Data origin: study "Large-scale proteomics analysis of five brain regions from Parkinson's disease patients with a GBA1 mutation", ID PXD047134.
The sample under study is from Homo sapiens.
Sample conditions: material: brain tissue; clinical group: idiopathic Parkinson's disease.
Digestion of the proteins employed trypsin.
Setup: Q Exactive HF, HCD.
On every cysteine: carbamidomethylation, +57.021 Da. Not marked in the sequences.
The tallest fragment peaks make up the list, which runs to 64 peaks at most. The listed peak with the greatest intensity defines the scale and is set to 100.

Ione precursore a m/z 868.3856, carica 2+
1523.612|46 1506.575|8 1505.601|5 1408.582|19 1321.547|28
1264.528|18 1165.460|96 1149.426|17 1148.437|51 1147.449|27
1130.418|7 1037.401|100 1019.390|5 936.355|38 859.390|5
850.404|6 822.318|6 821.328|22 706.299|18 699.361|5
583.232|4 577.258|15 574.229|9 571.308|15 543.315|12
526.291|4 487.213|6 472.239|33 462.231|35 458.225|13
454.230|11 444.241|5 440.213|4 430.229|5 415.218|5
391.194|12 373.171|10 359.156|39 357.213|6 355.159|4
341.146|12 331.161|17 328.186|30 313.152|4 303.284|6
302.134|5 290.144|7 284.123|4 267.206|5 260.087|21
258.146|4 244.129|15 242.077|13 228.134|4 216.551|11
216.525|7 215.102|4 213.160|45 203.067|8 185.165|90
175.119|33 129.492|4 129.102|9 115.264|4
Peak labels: 175.119 = y1 | 185.165 = a2 | 203.067 = int DS | 213.160 = b2 | 215.102 = int VD | 228.134 = int VQ | 242.077 = int DSG-H2O | 244.129 = int SGV | 260.087 = int DSG | 284.123 = int VDS-H2O | 290.144 = y2 | 302.134 = int VDS | 328.186 = b3 | 359.156 = int VDSG | 391.194 = y3 | 415.218 = b4 | 454.230 = b5-H2O | 462.231 = y4 | 472.239 = b5 | 543.315 = a6 | 571.308 = b6 | 574.229 = y10-H2O 2+ | 577.258 = y5 | 583.232 = y10 2+ | 699.361 = b7 | 706.299 = y6 | 821.328 = y7 | 936.355 = y8 | 1019.390 = y9-H2O | 1037.401 = y9 | 1147.449 = y10-H2O | 1148.437 = y10-NH3 | 1165.460 = y10 | 1264.528 = y11 | 1321.547 = y12 | 1408.582 = y13 | 1505.601 = y14-H2O | 1506.575 = y14-NH3 | 1523.612 = y14
ID: IVDSGVQTDDEDATDR (confidence 99%)
Modified residues: none
Share of listed intensity explained: 84%
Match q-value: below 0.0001